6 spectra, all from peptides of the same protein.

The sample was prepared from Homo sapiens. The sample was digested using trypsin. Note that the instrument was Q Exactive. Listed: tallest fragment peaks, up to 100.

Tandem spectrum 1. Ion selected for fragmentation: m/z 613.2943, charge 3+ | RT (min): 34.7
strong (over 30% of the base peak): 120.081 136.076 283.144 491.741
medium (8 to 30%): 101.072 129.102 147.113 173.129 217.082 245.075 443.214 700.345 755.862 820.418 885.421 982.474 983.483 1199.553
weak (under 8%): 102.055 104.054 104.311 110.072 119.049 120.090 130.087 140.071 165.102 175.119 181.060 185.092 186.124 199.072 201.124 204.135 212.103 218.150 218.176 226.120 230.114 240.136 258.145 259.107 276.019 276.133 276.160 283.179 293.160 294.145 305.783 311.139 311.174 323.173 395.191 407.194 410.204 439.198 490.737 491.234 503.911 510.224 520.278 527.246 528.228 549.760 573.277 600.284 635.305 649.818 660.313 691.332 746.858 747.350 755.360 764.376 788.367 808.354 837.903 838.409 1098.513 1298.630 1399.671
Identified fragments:
101.072  imm Q
102.055  imm E
104.054  imm M
120.081  imm F
129.102  y1-H2O
130.087  y1-NH3
136.076  imm Y
147.113  y1
173.129  TV-CO internal
186.124  GK internal
199.072  TD-H2O internal
201.124  TV internal
212.103  QT-H2O internal
217.082  TD internal
230.114  QT internal
258.145  y2-H2O
276.133  FQ internal
276.160  y2
283.144  a2
311.139  b2
407.194  y3
439.198  b3
520.278  y4
549.760  y9++
600.284  y10++
635.305  y5
649.818  y11++
691.332  y12-H2O++
700.345  y12++
755.360  y13-H2O++
755.862  y13-NH3++
764.376  y13++
820.418  y7
837.903  y14++
838.409  y14++ isotope
983.483  y8
1098.513  y9
1199.553  y10
1298.630  y11
1399.671  y12
Suggested sequence: YFQTVTDYGKDLMEK
Assignment confidence: high

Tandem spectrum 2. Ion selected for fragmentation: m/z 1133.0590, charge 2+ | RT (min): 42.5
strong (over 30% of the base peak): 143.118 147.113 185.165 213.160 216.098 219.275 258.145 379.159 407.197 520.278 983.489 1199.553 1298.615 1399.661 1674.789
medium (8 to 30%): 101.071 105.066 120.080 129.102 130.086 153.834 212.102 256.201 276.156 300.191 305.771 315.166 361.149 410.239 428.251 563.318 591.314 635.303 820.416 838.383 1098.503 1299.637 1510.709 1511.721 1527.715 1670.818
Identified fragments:
101.071  imm Q
120.080  imm F
129.102  y1-H2O
130.086  y1-NH3
147.113  y1
185.165  a2
213.160  b2
216.098  SQ internal
258.145  y2-H2O
276.156  y2
300.191  b3
315.166  VSQ internal
361.149  SQY-H2O internal
379.159  SQY internal
407.197  y3
410.239  b4-H2O
428.251  b4
520.278  y4
563.318  a5
591.314  b5
635.303  y5
820.416  y7
983.489  y8
1098.503  y9
1199.553  y10
1298.615  y11
1399.661  y12
1510.709  y13-NH3
1511.721  y13-NH3 isotope
1527.715  y13
1674.789  y14
Suggested sequence: LVSQYFQTVTDYGKDLMEK
Assignment confidence: high

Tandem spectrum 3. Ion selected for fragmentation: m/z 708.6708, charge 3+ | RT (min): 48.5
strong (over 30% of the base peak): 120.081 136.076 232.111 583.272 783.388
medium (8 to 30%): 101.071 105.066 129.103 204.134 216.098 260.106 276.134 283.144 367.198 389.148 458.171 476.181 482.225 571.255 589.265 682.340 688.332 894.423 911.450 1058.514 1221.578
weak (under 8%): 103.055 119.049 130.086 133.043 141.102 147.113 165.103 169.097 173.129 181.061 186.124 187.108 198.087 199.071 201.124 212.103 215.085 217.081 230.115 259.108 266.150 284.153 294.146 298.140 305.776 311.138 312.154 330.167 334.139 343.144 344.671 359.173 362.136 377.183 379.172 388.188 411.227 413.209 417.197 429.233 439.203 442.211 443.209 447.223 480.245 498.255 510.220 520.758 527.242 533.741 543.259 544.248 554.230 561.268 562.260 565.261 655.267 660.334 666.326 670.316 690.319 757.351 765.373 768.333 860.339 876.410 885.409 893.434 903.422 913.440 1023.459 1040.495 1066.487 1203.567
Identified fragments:
101.071  imm Q
120.081  imm F
129.103  y1-H2O
130.086  y1-NH3
133.043  a1
136.076  imm Y
147.113  y1
173.129  SL-CO internal
186.124  y2-H2O
187.108  y2-NH3
198.087  SQ-H2O internal
199.071  ES-H2O internal
201.124  SL internal
204.134  y2
212.103  QT-H2O internal
216.098  SQ internal
217.081  ES internal
230.115  QT internal
232.111  a2
260.106  b2
276.134  FQ internal
283.144  YF-CO internal
311.138  YF internal
312.154  ESL-H2O internal
330.167  ESL internal
359.173  FQT-H2O internal
367.198  y3
377.183  FQT internal
389.148  b3
417.197  TVTD internal
429.233  VESL internal
447.223  y8-H2O++
458.171  b4-H2O
476.181  b4
482.225  y4
520.758  y9-H2O++
561.268  a5
565.261  y5-H2O
571.255  b5-H2O
583.272  y5
589.265  b5
660.334  a6
682.340  y6
688.332  b6
757.351  b7-H2O
765.373  y7-H2O
783.388  y7
885.409  b8-H2O
893.434  y8-H2O
894.423  y8-NH3
903.422  b8
911.450  y8
1058.514  y9
1066.487  b9
1203.567  y10-H2O
1221.578  y10
Suggested sequence: C[+57.0215]VESLVSQYFQTVTDYGK
Assignment confidence: high

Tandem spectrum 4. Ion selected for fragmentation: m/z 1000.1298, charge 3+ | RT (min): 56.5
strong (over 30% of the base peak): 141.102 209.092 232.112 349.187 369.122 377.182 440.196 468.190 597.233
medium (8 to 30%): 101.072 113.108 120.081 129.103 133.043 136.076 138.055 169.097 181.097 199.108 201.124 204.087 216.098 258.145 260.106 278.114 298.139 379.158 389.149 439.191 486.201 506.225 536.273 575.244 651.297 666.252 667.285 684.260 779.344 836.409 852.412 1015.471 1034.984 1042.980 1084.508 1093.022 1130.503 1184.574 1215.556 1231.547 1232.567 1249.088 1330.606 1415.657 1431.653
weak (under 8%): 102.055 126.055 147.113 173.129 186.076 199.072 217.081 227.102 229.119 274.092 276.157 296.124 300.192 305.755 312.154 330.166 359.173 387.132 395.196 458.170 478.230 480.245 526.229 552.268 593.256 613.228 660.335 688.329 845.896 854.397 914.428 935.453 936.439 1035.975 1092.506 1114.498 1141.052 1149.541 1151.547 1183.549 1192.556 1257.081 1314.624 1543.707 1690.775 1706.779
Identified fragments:
101.072  imm Q
102.055  a1
120.081  imm F
129.103  y1-H2O
133.043  imm C(cam)
136.076  imm Y
147.113  y1
199.108  a2
209.092  b2-H2O
227.102  b2
258.145  y2-H2O
276.157  y2
300.192  SLV internal
312.154  ESL-H2O internal
330.166  ESL internal
349.187  YGK internal
359.173  FQT-H2O internal
369.122  b3-H2O
377.182  FQT internal
379.158  SQY internal
387.132  b3
389.149  C[+57.0215]VE internal
439.191  y3
468.190  b4-H2O
478.230  VSQY internal
486.201  b4
526.229  SQYF internal
552.268  y4
597.233  b5-H2O
667.285  y5
684.260  b6-H2O
852.412  y7
914.428  b8
1015.471  y8
1042.980  y17++
1092.506  y18++
1130.503  y9
1183.549  y20-H2O++
1192.556  y20++
1215.556  b21-NH3++
1231.547  y10
1257.081  y21++
1330.606  y11
1431.653  y12
1706.779  y14
Suggested sequence: EPC[+57.0215]VESLVSQYFQTVTDYGKDLM[+31.9898]EK
Assignment confidence: fairly high

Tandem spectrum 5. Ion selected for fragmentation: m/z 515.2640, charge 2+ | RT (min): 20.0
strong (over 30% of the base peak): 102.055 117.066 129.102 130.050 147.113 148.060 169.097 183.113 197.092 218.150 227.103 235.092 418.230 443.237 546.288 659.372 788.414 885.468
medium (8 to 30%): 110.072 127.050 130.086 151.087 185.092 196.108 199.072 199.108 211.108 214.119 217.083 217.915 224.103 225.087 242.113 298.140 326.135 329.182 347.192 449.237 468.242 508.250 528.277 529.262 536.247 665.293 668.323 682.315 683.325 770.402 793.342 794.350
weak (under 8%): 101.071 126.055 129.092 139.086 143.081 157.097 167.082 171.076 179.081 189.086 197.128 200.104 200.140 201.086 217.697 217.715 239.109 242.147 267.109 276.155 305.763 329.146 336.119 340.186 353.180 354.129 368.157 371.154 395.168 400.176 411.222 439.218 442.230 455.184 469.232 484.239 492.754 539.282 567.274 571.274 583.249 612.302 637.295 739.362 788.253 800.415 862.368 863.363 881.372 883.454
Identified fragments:
101.071  imm Q
102.055  imm E
117.066  a1
129.102  y1-H2O
130.086  y1-NH3
147.113  y1
199.108  PE-CO internal
200.104  QA internal
200.140  y2-H2O
201.086  AE internal
214.119  a2
218.150  y2
224.103  b2-H2O
227.103  PE internal
242.113  b2
329.146  QAE internal
329.182  y3-H2O
340.186  PEL internal
347.192  y3
371.154  b3
418.230  y4
442.230  ELQA internal
443.237  y8++
468.242  PELQ internal
484.239  b4
528.277  y5-H2O
529.262  y5-NH3
539.282  PELQA internal
546.288  y5
612.302  b5
659.372  y6
668.323  PELQAE internal
770.402  y7-H2O
788.414  y7
885.468  y8
Suggested sequence: [+57.0215]-SPELQAEAK
Assignment confidence: fairly high

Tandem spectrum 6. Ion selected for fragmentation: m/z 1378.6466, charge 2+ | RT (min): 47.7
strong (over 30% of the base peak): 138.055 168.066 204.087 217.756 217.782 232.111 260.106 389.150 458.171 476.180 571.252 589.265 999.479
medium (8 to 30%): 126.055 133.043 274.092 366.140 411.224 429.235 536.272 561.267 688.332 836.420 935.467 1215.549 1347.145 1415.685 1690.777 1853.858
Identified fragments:
133.043  a1
232.111  a2
260.106  b2
389.150  b3
429.235  VESL internal
458.171  b4-H2O
476.180  b4
536.272  y4
561.267  a5
571.252  b5-H2O
589.265  b5
688.332  b6
836.420  y7
999.479  y8
1215.549  y10
1415.685  y12
1690.777  y14
1853.858  y15
Suggested sequence: C[+57.0215]VESLVSQYFQTVTDYGKDLM[+15.9949]EK
Assignment confidence: high

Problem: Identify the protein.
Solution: Apolipoprotein A-II (APOA2, P02652).

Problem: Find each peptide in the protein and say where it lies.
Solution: EPCVESLVSQYFQTVTDYGKDLMEK (27-51), CVESLVSQYFQTVTDYGK (29-46), CVESLVSQYFQTVTDYGKDLMEK (29-51), LVSQYFQTVTDYGKDLMEK (33-51), YFQTVTDYGKDLMEK (37-51), SPELQAEAK (54-62).

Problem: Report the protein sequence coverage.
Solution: Out of 100 residues, 34; that is 34%.